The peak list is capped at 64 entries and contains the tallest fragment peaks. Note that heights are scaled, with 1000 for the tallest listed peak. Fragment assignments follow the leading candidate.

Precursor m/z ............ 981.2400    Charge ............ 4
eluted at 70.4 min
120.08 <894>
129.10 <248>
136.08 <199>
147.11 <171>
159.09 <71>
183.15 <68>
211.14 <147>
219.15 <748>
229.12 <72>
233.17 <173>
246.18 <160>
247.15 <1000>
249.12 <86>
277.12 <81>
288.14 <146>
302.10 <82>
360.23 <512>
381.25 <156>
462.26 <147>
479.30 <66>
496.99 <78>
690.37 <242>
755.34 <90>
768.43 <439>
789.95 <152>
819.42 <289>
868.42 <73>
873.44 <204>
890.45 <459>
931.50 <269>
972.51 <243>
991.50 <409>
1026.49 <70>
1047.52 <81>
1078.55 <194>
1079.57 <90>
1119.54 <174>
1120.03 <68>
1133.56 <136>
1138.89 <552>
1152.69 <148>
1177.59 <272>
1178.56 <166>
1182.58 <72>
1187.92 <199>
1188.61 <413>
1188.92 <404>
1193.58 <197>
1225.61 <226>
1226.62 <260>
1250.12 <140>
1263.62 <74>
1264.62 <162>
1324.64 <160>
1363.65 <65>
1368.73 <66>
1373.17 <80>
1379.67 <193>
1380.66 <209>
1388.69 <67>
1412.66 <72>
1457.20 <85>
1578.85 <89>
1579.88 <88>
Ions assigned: 147.11 -> y1; 462.26 -> y4; 690.37 -> y6; 819.42 -> y7; 890.45 -> y8; 991.50 -> y9; 1177.59 -> y10; 1324.64 -> y11; 1138.89 -> y28 3+; 1187.92 -> y29 3+; 1225.61 -> y30 3+; 247.15 -> b2; 360.23 -> b3; 129.10 -> y1-H2O; 1379.67 -> y23-NH3 2+; 1047.52 -> b16-NH3 2+; 1457.20 -> b23-NH3 2+; 219.15 -> a2; 183.15 -> int(PI-CO); 211.14 -> int(PI); 229.12 -> int(DI); 288.14 -> int(WT); 755.34 -> int(PIEYHD); 120.08 -> Imm-F; 136.08 -> Imm-Y; 159.09 -> Imm-W
Potential peptides:
* FVIFPIEYHDIWQMYKKAEASFWTAEEVDLSK at M+1, fairly confident
Mods: none
Chemical formula: C187H266N40O51S
Backbone bonds with an ion: 11 of 31
Organism: Homo sapiens
Observed mass: 3920.931 Da (M+1 peak)
Residues whose order the peaks leave open: F1-V2, P5-S21, E27-V28, D29-S31

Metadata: Sample: Homo sapiens. Protease used: trypsin. The fragmentation method was HCD.